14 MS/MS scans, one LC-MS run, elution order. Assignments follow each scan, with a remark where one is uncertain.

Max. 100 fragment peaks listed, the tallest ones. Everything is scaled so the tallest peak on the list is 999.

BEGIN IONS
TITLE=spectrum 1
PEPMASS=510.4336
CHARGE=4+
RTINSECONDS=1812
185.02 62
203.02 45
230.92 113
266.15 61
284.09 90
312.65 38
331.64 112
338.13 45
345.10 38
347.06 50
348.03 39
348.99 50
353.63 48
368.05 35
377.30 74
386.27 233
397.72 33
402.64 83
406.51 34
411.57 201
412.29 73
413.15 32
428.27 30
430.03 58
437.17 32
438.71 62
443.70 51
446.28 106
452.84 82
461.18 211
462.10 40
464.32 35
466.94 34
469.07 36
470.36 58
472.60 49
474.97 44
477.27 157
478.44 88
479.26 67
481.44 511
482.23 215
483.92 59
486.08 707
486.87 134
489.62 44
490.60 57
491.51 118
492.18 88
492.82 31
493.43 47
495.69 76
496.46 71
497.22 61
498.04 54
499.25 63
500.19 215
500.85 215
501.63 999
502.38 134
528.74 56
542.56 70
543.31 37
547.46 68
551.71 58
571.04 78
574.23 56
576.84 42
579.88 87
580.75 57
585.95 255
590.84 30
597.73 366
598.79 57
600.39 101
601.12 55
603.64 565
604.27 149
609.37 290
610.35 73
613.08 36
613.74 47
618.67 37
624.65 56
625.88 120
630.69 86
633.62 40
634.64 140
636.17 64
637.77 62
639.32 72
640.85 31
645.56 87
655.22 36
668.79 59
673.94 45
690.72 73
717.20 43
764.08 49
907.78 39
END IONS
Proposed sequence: DDS(ph)HSAEDSEDEKDDHK 0.60 / DDSHS(ph)AEDSEDEKDDHK 0.35
Protein: Nuclear ubiquitous casein and cyclin-dependent kinase substrate 1 (Nucks1, Q80XU3); Observed mass: 2037.705 Da
Marked peaks for the first candidate: y2 284.09, y6^2 386.27, y10^2 609.37, y13^3 502.38, y15^3 603.64, b2 230.92, b7^2 411.57, b11^2 634.64, y10-H2O^2 600.39, y15-H2O^3 597.73, b4-H3PO4 437.17, b11-H3PO4^2 or b15^3 585.95, precursor-H3PO4^4 486.08

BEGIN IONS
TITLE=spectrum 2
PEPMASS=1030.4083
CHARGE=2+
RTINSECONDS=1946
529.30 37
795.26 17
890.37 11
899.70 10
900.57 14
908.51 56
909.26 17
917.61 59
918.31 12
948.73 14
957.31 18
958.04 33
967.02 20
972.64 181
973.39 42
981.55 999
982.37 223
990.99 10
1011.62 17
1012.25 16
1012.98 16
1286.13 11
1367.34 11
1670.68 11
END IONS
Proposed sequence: GRAEDEGS(ph)TEEGGKADEDK 0.40 / GRAEDEGST(ph)EEGGKADEDK 0.20 / anything else 0.40
Observed mass: 2058.802 Da
Marked peaks for the first candidate: b5 529.30, b18-H3PO4^2 908.51, precursor-H3PO4^2 981.55

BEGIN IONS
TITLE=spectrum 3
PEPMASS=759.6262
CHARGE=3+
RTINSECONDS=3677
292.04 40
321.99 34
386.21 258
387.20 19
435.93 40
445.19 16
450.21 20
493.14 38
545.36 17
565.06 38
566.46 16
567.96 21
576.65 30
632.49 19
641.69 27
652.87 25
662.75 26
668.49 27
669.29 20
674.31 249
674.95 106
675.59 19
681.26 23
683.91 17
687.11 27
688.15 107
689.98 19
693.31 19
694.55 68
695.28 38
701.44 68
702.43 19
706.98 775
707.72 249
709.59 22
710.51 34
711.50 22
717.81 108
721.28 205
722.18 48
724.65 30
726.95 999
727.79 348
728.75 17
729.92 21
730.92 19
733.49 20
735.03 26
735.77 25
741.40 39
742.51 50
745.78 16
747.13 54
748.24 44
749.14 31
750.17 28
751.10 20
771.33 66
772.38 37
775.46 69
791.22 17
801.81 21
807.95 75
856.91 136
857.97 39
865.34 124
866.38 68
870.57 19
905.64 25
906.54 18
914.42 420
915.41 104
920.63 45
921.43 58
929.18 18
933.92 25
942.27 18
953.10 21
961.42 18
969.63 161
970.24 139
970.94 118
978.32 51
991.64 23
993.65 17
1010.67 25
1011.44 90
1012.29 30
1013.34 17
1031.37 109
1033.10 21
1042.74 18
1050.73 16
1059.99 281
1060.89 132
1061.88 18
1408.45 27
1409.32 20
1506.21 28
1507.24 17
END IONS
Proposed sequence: SAYQDYDS(ph)DS(ph)DVPEELKR 0.99
Modified residues: phosphorylation on S8 and phosphorylation on S10; Theoretical neutral mass: 2275.8559 Da; Matched intensity: 51%; Protein: Syndetin (Vps50, Q8CI71); Observed mass: 2275.857 Da; Order not shown by the fragments: S1-A2, S8-V12, E14-R18
Marked peaks: y5 674.31, y6 771.33, y6^2 386.21, y11^2 717.81, y12^2 775.46, y13^2 856.91, y14^2 914.42, y15^2 978.32, y16^2 1059.99, y16^3 706.98, b3 321.99, y13-H3PO4^2 807.95, y14-H3PO4^2 865.34, y15-H2O^2 969.63, b12-H3PO4 1408.45, precursor-H3PO4^3 726.95, y6 isotope 772.38, b12-H3PO4 isotope 1409.32

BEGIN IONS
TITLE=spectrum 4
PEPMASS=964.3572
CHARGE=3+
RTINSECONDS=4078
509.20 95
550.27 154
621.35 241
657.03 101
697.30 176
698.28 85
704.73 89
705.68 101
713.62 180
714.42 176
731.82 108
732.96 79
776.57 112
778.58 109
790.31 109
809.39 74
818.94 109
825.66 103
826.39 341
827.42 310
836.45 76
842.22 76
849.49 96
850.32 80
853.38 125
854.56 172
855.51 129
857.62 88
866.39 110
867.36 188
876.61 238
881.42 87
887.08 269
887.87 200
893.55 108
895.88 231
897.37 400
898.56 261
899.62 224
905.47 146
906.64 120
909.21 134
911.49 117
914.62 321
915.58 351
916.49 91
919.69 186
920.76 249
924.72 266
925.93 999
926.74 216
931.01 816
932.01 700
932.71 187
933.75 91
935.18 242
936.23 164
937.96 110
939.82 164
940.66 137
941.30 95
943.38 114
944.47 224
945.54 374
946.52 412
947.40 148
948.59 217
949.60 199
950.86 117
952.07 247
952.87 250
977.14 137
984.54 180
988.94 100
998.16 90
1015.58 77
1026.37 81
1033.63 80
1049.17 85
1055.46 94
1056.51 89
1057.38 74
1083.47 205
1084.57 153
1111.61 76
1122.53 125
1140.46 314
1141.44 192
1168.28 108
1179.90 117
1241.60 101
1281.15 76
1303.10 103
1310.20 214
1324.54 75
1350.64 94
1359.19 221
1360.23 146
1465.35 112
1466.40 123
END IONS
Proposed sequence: VQEAQDS(ph)DS(ph)DTEGGATGGEAEM(ox)DFLR 0.50 / VQEAQDS(ph)DSDT(ph)EGGATGGEAEM(ox)DFLR 0.40 / VQEAQDSDS(ph)DT(ph)EGGATGGEAEM(ox)DFLR 0.05
Protein: NAD-dependent protein deacetylase sirtuin-2 (Sirt2, Q8VDQ8); Observed mass: 2890.050 Da
Marked peaks for the first candidate: y4 550.27, y5 697.30, y6 826.39, y7 897.37, y8 1026.37, y9 1083.47, y10 1140.46, y11 1241.60, y15^2 778.58, y21^2 1168.28, b12 1465.35, b14^2 790.31, b15^2 825.66, b20^2 1033.63, b25^2 1359.19, y6-NH3 809.39, b20-H3PO4^2 984.54, b23-H3PO4^2 1179.90, b25-H3PO4^2 1310.20, b22-H3PO4^2 or y10-H2O 1122.53, y5 isotope 698.28, y7 isotope 898.56, y9 isotope 1084.57, y10 isotope 1141.44, b12 isotope 1466.40

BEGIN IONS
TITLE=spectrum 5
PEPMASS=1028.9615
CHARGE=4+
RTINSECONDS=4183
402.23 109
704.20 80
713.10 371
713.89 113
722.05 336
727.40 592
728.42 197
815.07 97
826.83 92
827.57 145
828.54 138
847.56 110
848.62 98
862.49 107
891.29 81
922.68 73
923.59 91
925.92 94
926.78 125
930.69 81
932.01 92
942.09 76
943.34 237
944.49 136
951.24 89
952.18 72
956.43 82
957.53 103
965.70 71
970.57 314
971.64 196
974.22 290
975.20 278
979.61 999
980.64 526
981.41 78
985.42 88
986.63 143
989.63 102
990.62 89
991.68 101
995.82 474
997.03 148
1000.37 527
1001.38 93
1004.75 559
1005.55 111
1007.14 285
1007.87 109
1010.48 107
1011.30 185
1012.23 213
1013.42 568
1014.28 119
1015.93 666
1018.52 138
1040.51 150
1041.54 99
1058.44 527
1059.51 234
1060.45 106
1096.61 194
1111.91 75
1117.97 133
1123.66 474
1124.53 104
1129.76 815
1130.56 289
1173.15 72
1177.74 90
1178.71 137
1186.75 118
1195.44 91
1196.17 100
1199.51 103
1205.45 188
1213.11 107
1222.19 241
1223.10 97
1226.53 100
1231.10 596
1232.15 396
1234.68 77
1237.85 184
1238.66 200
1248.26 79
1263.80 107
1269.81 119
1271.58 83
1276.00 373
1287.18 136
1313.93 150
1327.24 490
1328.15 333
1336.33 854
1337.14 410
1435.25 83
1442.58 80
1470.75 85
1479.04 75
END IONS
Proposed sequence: ESES(ph)EAKLDGETASDSESRAETAPLPTSVDDTPEVLNR 0.40 / ES(ph)ESEAKLDGETASDSESRAETAPLPTSVDDTPEVLNR 0.35 / ESESEAKLDGETAS(ph)DSESRAETAPLPTSVDDTPEVLNR 0.10 / ESESEAKLDGETASDS(ph)ESRAETAPLPTSVDDTPEVLNR 0.05
Protein: Phosphatidate cytidylyltransferase 2 (Cds2, Q99L43); Observed mass: 4111.817 Da
Marked peaks for the first candidate: y3 402.23, y6 727.40, y8 943.34, y9 1058.44, y13 1442.58, y19^2 1013.42, b6 713.10, b22^2 1195.44, b23^2 1231.10, b25^2 1336.33, b27^2 1435.25, b32^3 1129.76, y11-H2O 1226.53, b19-H3PO4^2 995.82, b25-H3PO4^2 1287.18, b25-H2O^2 1327.24, b17^2 or b26^3 923.59, precursor-H3PO4^4 1004.75, y6 isotope 728.42, y8 isotope 944.49, y9 isotope 1059.51

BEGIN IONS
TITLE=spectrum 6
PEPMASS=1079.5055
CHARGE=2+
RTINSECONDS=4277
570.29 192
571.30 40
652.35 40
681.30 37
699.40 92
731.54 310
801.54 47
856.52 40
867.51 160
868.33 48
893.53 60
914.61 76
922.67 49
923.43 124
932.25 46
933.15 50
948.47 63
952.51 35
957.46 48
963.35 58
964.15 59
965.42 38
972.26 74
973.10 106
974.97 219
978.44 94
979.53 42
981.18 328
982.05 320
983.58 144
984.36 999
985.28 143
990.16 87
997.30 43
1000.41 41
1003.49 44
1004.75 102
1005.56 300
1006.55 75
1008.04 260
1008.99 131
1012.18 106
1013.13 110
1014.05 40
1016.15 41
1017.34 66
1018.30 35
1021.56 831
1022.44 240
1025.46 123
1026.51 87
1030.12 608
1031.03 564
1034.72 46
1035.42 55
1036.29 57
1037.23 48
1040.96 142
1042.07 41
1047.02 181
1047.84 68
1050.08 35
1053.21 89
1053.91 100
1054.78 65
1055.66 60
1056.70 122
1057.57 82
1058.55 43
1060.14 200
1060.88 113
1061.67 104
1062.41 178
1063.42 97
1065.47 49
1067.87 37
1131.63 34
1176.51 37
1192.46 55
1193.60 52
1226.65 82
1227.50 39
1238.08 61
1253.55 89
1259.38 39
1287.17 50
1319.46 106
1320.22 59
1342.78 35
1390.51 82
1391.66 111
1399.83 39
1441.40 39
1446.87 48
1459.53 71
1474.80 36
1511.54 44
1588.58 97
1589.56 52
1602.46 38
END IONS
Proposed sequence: TLVLS(ph)SSPTS(ph)PTQEPLAAAK 0.35 / TLVLSS(ph)SPTS(ph)PTQEPLAAAK 0.30 / TLVLSSS(ph)PTS(ph)PTQEPLAAAK 0.20 / anything else 0.15
Protein: Rab-3A-interacting protein (Rab3ip, Q68EF0); Observed mass: 2156.996 Da
Marked peaks for the first candidate: y6 570.29, y7 699.40, y10 1025.46, y11 1192.46, y13 1390.51, b13 1459.53, b14 1588.58, b9-H2O 948.47, b10-H3PO4 1035.42, precursor-H3PO4^2 1030.12, y6 isotope 571.30, y10 isotope 1026.51, b14 isotope 1589.56

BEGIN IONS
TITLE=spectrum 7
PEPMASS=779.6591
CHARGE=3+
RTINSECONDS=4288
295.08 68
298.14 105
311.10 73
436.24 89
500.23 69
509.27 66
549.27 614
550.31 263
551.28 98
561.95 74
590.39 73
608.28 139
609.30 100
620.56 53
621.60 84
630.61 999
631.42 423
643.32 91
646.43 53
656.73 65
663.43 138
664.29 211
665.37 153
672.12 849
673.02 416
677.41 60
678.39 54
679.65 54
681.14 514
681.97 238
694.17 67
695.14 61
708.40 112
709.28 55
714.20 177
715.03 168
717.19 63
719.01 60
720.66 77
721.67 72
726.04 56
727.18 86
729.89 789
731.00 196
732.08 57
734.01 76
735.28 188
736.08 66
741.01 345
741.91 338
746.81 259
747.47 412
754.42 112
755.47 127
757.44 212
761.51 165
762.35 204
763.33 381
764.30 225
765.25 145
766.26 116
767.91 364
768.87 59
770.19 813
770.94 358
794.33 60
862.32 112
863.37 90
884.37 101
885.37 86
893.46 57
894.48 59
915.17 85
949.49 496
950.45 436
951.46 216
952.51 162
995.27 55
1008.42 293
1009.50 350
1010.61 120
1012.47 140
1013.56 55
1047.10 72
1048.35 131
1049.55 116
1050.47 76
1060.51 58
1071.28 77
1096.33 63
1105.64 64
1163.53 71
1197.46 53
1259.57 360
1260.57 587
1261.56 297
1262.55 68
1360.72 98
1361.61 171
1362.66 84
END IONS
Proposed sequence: S(ph)SSS(ph)PQHLNVQQLQDMYSK 0.40 / SS(ph)SS(ph)PQHLNVQQLQDMYSK 0.25 / SSS(ph)S(ph)PQHLNVQQLQDMYSK 0.25
Protein: Potassium voltage-gated channel subfamily B member 1 (Kcnb1, Q03717); Observed mass: 2335.955 Da
Marked peaks for the first candidate: y5 643.32, y7 884.37, y8 1012.47, y10^2 620.56, y11^2 677.41, y15^2 915.17, b4 509.27, b7^2 436.24, b10 1197.46, b11^2 663.43, b12^2 727.18, y16-H3PO4^2 949.49, b6-NH3 717.19, b18-H3PO4^2 1047.10, precursor-H3PO4^3 747.47, y8 isotope 1013.56

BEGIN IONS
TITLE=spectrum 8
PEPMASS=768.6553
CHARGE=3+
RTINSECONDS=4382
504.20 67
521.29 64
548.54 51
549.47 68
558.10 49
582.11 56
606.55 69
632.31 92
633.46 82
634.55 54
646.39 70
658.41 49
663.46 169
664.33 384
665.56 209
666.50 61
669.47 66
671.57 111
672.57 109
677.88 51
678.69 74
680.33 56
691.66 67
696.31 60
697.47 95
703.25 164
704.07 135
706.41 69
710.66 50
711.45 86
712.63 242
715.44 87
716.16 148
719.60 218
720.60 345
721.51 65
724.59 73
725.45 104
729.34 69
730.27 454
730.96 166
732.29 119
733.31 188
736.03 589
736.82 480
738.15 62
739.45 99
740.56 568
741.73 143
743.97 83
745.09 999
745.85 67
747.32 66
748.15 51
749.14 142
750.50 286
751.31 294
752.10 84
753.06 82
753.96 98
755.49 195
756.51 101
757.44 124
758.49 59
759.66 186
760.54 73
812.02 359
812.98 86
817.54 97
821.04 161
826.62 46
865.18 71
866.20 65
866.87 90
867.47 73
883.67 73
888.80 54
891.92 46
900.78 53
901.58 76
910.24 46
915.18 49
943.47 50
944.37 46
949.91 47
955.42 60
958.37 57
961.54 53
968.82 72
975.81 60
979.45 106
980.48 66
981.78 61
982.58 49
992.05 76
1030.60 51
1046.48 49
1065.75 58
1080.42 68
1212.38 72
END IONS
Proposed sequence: VENGS(ph)LC(cam)DQEIDSIC(cam)SIER 0.90
Modified residues: phosphorylation on S5, carbamidomethylation on C7 and carbamidomethylation on C15; Theoretical neutral mass: 2302.9447 Da; Matched intensity: 23%; Protein: Phosphatidylinositol 3,4,5-trisphosphate 3-phosphatase and dual-specificity protein phosphatase PTEN (Pten, O08586); Observed mass: 2302.944 Da; Order not shown by the fragments: V1-L6, Q9-E10, S13-I14, S16-R19
Marked peaks: y4 504.20, y5 664.33, y8 979.45, y12^2 733.31, b6 680.33, b8 955.42, b10 1212.38, b11^2 663.46, b12^2 720.60, b14^2 821.04, b13-H3PO4^2 715.44, b13-H2O^2 755.49, b14-H2O^2 812.02, precursor-H3PO4^3 736.03, y8 isotope 980.48

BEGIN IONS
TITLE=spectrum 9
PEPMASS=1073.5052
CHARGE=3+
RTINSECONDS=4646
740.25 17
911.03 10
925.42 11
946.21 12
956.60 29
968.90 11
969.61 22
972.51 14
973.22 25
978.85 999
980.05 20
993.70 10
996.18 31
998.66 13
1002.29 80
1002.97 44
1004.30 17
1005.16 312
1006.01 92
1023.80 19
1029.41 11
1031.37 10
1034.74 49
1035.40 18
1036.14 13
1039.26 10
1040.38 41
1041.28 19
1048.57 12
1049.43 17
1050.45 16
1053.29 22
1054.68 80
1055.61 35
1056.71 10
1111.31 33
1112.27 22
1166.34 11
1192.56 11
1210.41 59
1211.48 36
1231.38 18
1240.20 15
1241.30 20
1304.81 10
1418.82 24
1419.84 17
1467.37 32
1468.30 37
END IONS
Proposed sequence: DVAPPMEEEIVPGNDTTS(ph)PKETETTLPIK 0.65 / DVAPPMEEEIVPGNDTT(ph)SPKETETTLPIK 0.05 / DVAPPMEEEIVPGNDT(ph)TSPKETETTLPIK 0.05 / anything else 0.25
Observed mass: 3217.494 Da
Marked peaks for the first candidate: y18^2 1005.16, y19^2 1054.68, y26^2 1467.37, y26^3 978.85, y27^3 1002.29, b11 1210.41, y27-H3PO4^3 969.61, b11 isotope 1211.48

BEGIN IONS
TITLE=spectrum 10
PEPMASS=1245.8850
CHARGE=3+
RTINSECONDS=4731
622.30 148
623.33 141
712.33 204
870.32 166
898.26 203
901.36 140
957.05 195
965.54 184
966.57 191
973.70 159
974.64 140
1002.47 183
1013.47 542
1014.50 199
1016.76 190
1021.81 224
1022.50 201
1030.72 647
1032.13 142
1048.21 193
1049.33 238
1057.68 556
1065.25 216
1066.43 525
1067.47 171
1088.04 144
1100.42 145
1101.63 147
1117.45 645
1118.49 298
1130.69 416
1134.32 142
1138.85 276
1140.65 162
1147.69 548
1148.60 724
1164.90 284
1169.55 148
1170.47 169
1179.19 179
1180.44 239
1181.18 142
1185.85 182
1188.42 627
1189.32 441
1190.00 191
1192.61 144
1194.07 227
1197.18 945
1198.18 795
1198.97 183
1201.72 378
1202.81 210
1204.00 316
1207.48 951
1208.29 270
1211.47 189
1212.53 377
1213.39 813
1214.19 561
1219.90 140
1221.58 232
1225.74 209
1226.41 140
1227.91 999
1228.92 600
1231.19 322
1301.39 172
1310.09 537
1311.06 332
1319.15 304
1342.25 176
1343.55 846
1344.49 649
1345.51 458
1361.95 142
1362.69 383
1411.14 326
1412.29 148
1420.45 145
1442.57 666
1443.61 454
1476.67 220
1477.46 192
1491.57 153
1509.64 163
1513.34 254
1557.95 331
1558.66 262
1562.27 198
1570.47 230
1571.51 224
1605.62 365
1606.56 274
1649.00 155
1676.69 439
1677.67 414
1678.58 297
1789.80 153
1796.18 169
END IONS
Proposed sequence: AQGDHLPPVSDPFDNNNQIAYVDQSDSVDSS(ph)PVK 0.75 / AQGDHLPPVSDPFDNNNQIAYVDQSDSVDS(ph)SPVK 0.20
Protein: ubiquitinyl hydrolase 1 (Usp31, E9Q6Y8); Observed mass: 3734.633 Da
Marked peaks for the first candidate: y6 712.33, y8 898.26, y9 1013.47, y10 1100.42, y12 1343.55, y13 1442.57, y14 1605.62, y15 1676.69, y16 1789.80, y18^2 1016.76, y20^2 1130.69, y23^2 1310.09, y25^2 1411.14, y27^2 1509.64, y28^2 1557.95, b6 622.30, b11 1117.45, b14 1476.67, b19^2 1030.72, b20^2 1066.43, b21^2 1147.69, b22^2 1197.18, b29^2 1570.47, y11-NH3 1211.47, b10 or y10-H3PO4 1002.47, precursor-H3PO4^3 1213.39, y9 isotope 1014.50, b11 isotope 1118.49, y12 isotope 1344.49, y13 isotope 1443.61, y14 isotope 1606.56, y15 isotope 1677.67

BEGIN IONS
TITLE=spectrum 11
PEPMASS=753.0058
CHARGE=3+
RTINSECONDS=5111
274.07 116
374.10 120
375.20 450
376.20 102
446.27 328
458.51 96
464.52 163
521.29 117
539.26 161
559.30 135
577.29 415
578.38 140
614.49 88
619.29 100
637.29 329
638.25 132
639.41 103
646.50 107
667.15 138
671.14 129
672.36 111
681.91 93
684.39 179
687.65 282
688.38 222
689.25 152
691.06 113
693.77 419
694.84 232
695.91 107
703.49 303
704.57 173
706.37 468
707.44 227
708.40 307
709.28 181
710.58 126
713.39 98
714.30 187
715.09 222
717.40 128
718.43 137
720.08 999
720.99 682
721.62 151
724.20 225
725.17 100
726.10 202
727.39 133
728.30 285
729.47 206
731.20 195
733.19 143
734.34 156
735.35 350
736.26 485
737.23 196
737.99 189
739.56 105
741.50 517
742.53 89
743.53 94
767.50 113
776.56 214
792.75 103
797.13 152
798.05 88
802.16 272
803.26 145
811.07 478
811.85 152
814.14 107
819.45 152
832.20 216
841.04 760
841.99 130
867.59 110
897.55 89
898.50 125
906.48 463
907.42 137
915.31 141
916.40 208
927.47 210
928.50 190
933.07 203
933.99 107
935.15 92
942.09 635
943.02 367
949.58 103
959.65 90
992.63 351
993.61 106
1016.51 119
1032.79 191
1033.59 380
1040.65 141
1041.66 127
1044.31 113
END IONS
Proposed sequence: TSS(ph)PAIQNSVEDELEMATVR 0.70 / TS(ph)SPAIQNSVEDELEMATVR 0.20 / T(ph)SSPAIQNSVEDELEMATVR 0.05
Protein: Kv channel-interacting protein 4 (Kcnip4, Q6PHZ8); Observed mass: 2255.996 Da
Marked peaks for the first candidate: y3 375.20, y4 446.27, y5 577.29, y6 706.37, y7 819.45, y14^2 811.07, y15^2 867.59, b6 637.29, b14^2 776.56, b15^2 841.04, b16^2 906.48, b17^2 942.09, b18^2 992.63, y5-H2O 559.30, y6-H2O 688.38, b6-H3PO4 539.26, b6-H2O 619.29, b14-H3PO4^2 727.39, y11^2 or b12-H2O^2 646.50, y3 isotope 376.20, y5 isotope 578.38, b6 isotope 638.25, y6 isotope 707.44

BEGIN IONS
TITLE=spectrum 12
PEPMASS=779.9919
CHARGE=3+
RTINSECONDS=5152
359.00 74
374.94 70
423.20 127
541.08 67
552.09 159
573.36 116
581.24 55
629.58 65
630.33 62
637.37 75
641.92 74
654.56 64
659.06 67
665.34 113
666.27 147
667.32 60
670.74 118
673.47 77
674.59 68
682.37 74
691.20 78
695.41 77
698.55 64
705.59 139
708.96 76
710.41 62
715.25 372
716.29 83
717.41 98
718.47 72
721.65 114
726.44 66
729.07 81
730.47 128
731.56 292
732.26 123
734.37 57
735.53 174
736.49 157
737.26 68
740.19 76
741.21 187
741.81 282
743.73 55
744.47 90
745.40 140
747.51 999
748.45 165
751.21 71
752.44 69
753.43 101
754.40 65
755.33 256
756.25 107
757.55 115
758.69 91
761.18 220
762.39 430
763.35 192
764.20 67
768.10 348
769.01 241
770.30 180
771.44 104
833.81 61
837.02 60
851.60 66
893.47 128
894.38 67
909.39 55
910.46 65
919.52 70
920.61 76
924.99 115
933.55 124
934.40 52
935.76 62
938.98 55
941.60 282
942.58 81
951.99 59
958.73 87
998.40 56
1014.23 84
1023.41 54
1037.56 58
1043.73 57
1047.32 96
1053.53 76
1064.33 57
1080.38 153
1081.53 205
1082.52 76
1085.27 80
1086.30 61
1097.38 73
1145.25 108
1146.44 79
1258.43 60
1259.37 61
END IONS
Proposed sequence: S(ph)MSAPSDLEM(ox)IGNEDLEFTR 0.95
Modified residues: phosphorylation on S1 and oxidation on M10; Theoretical neutral mass: 2336.9542 Da; Matched intensity: 34%; Protein: HECT domain E3 ubiquitin protein ligase 4 (Hectd4, E9Q2E4); Observed mass: 2336.954 Da; Order not shown by the fragments: S1-A4, P5-L8, E14-D15, F18-R20
Marked peaks: y3 423.20, y4 552.09, y5 665.34, y8 1023.41, y9 1080.38, y11^2 670.74, y12^2 735.53, y16^2 941.60, b9 998.40, b10 1145.25, b10^2 573.36, b11 1258.43, b13^2 715.25, b17^2 958.73, y6-H2O 762.39, b4-H3PO4 359.00, b10-H3PO4 1047.32, b13-H3PO4^2 666.27, precursor-H3PO4^3 747.51, y6-H2O isotope 763.35, b10 isotope 1146.44

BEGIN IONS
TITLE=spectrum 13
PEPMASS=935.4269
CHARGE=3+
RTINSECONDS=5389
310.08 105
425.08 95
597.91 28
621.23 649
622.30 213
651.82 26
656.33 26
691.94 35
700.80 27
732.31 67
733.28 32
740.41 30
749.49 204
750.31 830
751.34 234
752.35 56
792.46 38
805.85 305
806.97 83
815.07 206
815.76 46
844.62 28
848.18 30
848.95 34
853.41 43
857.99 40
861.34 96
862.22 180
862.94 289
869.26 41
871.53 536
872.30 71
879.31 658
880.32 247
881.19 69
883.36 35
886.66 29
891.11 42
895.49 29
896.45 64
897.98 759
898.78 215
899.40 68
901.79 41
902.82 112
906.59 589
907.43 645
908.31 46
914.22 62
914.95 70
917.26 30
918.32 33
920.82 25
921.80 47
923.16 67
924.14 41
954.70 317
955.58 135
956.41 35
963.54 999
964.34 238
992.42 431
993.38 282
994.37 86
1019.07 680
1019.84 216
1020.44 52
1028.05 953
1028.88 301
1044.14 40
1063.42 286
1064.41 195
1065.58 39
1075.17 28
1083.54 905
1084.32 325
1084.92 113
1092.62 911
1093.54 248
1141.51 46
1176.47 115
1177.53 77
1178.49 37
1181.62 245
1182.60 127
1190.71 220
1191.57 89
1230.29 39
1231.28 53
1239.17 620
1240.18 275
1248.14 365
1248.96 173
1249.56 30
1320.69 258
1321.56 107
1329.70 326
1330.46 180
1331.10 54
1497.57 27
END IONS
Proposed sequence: EHS(ph)NEHVTESVADLLALEEPVDYK 0.90 / EHSNEHVT(ph)ESVADLLALEEPVDYK 0.05
Modified residues: phosphorylation on S3; Theoretical neutral mass: 2803.2590 Da; Matched intensity: 69%; Protein: Sodium-dependent neutral amino acid transporter SLC6A17 (Slc6a17, Q8BJI1); Observed mass: 2803.259 Da; Order not shown by the fragments: E1-S10, V11-A12, D13-L14, P20-V21
Marked peaks for the first candidate: y2 310.08, y3 425.08, y5 621.23, y6 750.31, y7 879.31, y8 992.42, y9 1063.42, y10 1176.47, b10 1230.29, b12^2 700.80, b14^2 815.07, b15^2 871.53, b16^2 906.59, b17^2 963.54, b18^2 1028.05, b19^2 1092.62, b21^2 1190.71, b22^2 1248.14, b23^2 1329.70, y6-H2O 732.31, y7-H2O 861.34, b12-H3PO4^2 651.82, b14-H2O^2 805.85, b16-H3PO4^2 857.99, b16-H2O^2 897.98, b18-H2O^2 1019.07, b19-H2O^2 1083.54, b21-H3PO4^2 1141.51, b21-H2O^2 1181.62, b22-H2O^2 1239.17, b23-H2O^2 1320.69, y7-NH3 or b15-H2O^2 862.22, precursor-H3PO4^3 902.82, y5 isotope 622.30, y6 isotope 751.34, y7 isotope 880.32, y8 isotope 993.38, y10 isotope 1177.53

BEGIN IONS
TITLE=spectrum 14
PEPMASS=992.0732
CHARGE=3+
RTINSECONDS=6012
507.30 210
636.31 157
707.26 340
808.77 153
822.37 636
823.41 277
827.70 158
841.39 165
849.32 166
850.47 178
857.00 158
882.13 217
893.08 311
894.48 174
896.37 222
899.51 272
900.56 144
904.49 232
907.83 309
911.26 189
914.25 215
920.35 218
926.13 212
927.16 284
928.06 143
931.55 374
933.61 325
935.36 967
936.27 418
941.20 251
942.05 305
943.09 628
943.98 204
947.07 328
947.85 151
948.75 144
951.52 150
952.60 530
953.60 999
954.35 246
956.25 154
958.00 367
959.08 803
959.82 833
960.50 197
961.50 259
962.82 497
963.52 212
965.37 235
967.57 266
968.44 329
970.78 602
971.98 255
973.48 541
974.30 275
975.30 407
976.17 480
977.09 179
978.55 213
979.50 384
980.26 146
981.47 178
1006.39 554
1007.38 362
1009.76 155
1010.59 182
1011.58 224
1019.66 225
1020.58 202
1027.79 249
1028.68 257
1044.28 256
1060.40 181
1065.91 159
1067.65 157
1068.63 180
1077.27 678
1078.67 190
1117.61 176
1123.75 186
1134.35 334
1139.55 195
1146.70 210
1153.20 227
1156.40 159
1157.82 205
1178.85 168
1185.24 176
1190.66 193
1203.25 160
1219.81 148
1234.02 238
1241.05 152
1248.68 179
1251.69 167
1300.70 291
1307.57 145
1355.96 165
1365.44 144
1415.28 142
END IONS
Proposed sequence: SEPSS(ph)PDHGSS(ph)AIEQDLAALDAEMTQK 0.25 / SEPSS(ph)PDHGS(ph)SAIEQDLAALDAEMTQK 0.15 / SEPS(ph)S(ph)PDHGSSAIEQDLAALDAEMTQK 0.10 / S(ph)EPSS(ph)PDHGSSAIEQDLAALDAEMTQK 0.10 / anything else 0.40
Observed mass: 2973.198 Da
Marked peaks for the first candidate: y4 507.30, y5 636.31, y6 707.26, y7 822.37, y8 935.36, y9 1006.39, y11 1190.66, b16^2 893.08, b21^2 1134.35, y10-NH3 1060.40, b9-H2O 956.25, b20^2 or y10 1077.27, precursor-H3PO4^3 959.82, y7 isotope 823.41, y8 isotope 936.27, y9 isotope 1007.38

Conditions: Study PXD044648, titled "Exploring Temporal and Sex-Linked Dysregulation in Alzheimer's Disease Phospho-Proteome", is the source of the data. The origin of the sample is Mus musculus. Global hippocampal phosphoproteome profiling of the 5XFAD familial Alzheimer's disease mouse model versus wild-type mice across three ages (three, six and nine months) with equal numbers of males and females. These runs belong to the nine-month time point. The sample: material: hippocampus; time: 9 months of age; extract: TiO2-enriched phosphopeptides. Cleaved with trypsin. Acquired on LTQ Orbitrap Elite with CID. The fragment scans are low resolution (about ±0.5 m/z).